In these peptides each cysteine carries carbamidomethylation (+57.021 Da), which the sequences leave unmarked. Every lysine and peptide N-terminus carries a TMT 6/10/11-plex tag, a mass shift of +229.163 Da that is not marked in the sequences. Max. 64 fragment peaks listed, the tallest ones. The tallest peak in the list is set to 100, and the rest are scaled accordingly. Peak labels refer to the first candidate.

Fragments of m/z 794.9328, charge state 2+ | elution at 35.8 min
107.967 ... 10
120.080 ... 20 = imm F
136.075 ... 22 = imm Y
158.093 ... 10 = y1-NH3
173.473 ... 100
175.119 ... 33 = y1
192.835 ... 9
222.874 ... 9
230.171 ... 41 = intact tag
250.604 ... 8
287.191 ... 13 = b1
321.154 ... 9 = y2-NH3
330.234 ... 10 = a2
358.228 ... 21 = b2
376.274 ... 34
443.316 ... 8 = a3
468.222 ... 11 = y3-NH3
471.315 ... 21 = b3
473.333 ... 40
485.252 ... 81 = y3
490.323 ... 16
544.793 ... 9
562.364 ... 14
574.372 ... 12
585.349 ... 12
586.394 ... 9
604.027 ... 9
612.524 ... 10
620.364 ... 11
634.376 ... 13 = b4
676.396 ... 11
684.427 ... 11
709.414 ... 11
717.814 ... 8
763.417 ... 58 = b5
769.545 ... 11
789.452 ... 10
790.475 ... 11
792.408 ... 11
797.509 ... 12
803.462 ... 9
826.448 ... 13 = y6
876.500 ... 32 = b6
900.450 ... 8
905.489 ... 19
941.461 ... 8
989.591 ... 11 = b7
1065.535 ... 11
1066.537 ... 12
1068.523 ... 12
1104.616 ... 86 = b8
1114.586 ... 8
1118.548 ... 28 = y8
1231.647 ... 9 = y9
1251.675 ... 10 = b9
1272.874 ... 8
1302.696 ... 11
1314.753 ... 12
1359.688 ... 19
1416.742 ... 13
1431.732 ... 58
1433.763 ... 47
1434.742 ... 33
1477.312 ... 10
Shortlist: {"GALYEIIDFYR": "99%"}
Elemental formula: C73[13C]4H114N15[15N]O20 | Monoisotopic mass: 1587.8500 Da | Precursor error: +0.7 ppm | Intensity explained: 44% | Bond coverage: 10 of 10 | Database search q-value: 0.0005 | Source protein: CoA carboxyltransferase N-terminal domain-containing protein (CHLRE_12g484000v5, A0A2K3D1L8) | Protein's organism: Chlamydomonas reinhardtii | Measured neutral mass: 1587.851 Da | Residues the ladder does not order: none

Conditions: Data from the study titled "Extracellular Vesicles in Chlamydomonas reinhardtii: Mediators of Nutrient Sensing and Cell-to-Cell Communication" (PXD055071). Source species: Chlamydomonas reinhardtii. Peptides were produced with trypsin as the protease. Run on Orbitrap Fusion, fragmented with HCD.